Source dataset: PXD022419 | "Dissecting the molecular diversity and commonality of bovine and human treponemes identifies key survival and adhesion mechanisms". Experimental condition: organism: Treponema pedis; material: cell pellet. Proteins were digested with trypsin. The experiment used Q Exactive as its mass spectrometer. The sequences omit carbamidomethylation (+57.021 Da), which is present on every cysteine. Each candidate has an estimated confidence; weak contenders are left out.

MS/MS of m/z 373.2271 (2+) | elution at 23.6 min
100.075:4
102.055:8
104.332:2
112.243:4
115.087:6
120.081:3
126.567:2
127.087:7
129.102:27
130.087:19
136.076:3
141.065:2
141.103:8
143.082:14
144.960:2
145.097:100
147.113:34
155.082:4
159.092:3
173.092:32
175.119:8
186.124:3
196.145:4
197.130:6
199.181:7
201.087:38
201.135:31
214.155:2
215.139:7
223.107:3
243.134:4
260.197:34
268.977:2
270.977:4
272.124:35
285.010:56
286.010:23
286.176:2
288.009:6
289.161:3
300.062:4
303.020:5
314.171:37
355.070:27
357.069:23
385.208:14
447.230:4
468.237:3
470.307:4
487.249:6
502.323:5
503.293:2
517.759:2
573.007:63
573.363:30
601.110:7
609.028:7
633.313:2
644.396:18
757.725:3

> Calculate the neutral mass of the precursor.
It comes to 744.440 Da, via (m/z − 1.00728) × 2.

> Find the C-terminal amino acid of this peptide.
Residue: lysine (K).

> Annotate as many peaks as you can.
y(1) +K = 147.113, y(2) +I = 260.197, y(4) +EI = 502.323, y(5) +A = 573.363, y(6) +A = 644.396, b(2) +TA = 173.092, y(1)-H2O = 129.102, y(1)-NH3 = 130.087, b(2)-H2O = 155.082, a(2) = 145.097, int(AAE) = 272.124, int(AEI) = 314.171, int(AAEI) = 385.208, imm E = 102.055

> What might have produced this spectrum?
TAAEIIK (0.98)

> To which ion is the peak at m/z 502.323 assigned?
The signal at m/z 502.323 corresponds to y(4), namely the last 4 residues (EIIK), charge 1+.